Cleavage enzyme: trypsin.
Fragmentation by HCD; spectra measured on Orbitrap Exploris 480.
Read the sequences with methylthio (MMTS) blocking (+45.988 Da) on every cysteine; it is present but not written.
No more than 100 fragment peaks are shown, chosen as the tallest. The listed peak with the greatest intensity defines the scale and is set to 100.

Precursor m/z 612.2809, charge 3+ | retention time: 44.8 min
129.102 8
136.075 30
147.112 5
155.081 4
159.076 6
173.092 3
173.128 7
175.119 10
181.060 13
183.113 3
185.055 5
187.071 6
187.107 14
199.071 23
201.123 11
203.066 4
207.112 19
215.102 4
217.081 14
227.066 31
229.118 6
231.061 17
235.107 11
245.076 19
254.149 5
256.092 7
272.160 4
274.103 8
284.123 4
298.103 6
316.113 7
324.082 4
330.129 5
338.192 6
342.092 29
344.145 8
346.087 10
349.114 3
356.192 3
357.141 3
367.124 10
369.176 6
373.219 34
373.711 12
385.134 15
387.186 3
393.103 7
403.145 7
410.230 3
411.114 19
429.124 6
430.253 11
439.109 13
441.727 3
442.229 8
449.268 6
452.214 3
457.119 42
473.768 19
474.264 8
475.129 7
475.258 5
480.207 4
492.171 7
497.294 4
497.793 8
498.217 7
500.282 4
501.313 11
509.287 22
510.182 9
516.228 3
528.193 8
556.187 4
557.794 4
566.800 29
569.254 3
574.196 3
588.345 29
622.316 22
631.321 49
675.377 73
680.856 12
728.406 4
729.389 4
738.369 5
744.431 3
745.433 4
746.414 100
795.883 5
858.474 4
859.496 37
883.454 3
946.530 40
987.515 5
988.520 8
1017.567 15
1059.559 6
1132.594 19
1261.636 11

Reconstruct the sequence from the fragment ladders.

The precursor ion at m/z 612.2809 carries charge 3+, so its neutral mass is 1833.821 Da.

y ions in order from the C-terminus, measured from water plus a proton (19.018):
y1 175.119: +156.101 = R
y3 373.219: +198.100 = a gap (could be P + T, in either order)
y4 501.313: +128.094 = K
y5 588.345: +87.032 = S
y6 675.377: +87.032 = S
y7 746.414: +71.037 = A
y8 859.496: +113.082 = L/I
y9 946.530: +87.034 = S
y10 1017.567: +71.037 = A
y11 1132.594: +115.027 = D
y12 1261.636: +129.042 = E
Gap from the last y ion to MH+: 573.19 = an unresolved gap

b series, read from the N-terminus, beginning at a proton (1.007):
b2 245.076: +244.069 = a gap (could be D + E, or M(+15.99) + P, in either order)
b4 475.129: +230.053 = tentatively D + D
b5 574.196: +99.067 = V

These steps get as far as <gap 244.069><gap 230.053>VEDASLASSK<gap 198.100>R, leaving the gaps open. I and L are not distinguished.

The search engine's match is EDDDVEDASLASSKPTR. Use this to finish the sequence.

244.069 = ED (calculated 244.070)
230.053 = DD (calculated 230.054)
198.100 = PT (calculated 198.100)
Peptide mass: 1833.823 Da (calculated).

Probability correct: 99%
Assigned peaks: 175.119 = y_1 | 373.219 = y_3 | 501.313 = y_4 | 588.345 = y_5 | 675.377 = y_6 | 338.192 = y_6++ | 746.414 = y_7 | 373.711 = y_7++ | 859.496 = y_8 | 430.253 = y_8++ | 946.530 = y_9 | 473.768 = y_9++ | 1017.567 = y_10 | 509.287 = y_10++ | 1132.594 = y_11 | 566.800 = y_11++ | 1261.636 = y_12 | 631.321 = y_12++ | 680.856 = y_13++ | 738.369 = y_14++ | 795.883 = y_15++ | 245.076 = b_2 | 475.129 = b_4 | 574.196 = b_5 | 356.192 = y_3-NH3 | 728.406 = y_7-H2O | 729.389 = y_7-NH3 | 500.282 = y_10-H2O++ | 557.794 = y_11-H2O++ | 622.316 = y_12-H2O++ | 227.066 = b_2-H2O | 342.092 = b_3-H2O | 457.119 = b_4-H2O | 556.187 = b_5-H2O | 217.081 = a_2 | 159.076 = int AS | 173.128 = int SL-CO | 183.113 = int SL-H2O | 187.071 = int DA | 187.107 = int DV-CO | 201.123 = int SL | 203.066 = int DD-CO | 215.102 = int DV | 229.118 = int VE | 231.061 = int DD | 254.149 = int ASL-H2O | 256.092 = int DAS-H2O | 272.160 = int ASL | 274.103 = int DAS | 298.103 = int EDA-H2O | 316.113 = int EDA | 330.129 = int DDV | 344.145 = int DVE | 346.087 = int DDD | 387.186 = int DASL | 403.145 = int EDAS